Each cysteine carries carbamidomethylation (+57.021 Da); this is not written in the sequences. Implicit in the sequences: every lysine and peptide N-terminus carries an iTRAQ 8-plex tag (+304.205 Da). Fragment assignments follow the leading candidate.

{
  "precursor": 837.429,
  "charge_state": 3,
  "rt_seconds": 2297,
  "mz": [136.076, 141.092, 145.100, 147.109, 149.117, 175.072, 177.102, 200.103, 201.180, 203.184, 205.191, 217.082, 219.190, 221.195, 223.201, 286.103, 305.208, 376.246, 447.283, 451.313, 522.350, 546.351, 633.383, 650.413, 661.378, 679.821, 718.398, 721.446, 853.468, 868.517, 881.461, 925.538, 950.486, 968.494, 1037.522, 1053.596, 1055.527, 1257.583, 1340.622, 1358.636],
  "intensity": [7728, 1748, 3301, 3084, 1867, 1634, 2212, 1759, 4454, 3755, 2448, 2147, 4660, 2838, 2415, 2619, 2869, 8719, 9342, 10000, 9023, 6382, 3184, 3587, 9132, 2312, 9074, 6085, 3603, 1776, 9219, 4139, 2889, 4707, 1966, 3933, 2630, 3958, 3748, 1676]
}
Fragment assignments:
451.313 y1 +K
522.350 y2 +A
650.413 y3 +Q
721.446 y4 +A
868.517 y5 +F
925.538 y6 +G
1053.596 y8 +GA
376.246 b1 +A
447.283 b2 +A
546.351 b3 +V
661.378 b4 +N[Deamidated]
718.398 b5 +G
881.461 b6 +Y
968.494 b7 +S
1055.527 b8 +S
1257.583 b10 +SD
1358.636 b11 +T
633.383 y3-NH3
950.486 b7-H2O
1037.522 b8-H2O
1340.622 b11-H2O
853.468 a6
175.072 internal-SS
200.103 internal-AQ
217.082 internal-DT
136.076 imm(Y)
305.208 intact tag
Possible peptides:
  AAVN[Deamidated]GYSSSDTVGAGFAQAK: almost certain
Modifications: deamidation on N4 | Formula: C95[13C]14H172N28[15N]2O37 | Theoretical neutral mass: 2509.2910 Da | Share of listed intensity explained: 78% | Bonds covered: 17 of 19 | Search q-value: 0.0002 | Order taken from the database: S9-D10, G13-A14

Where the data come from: The specimen is from Capra hircus. Experimental condition: strain: Anhui white goat; material: ovary; itraq mix: prepubertal and pubertal ovaries. The digesting enzyme was trypsin. Data were collected on Q Exactive HF.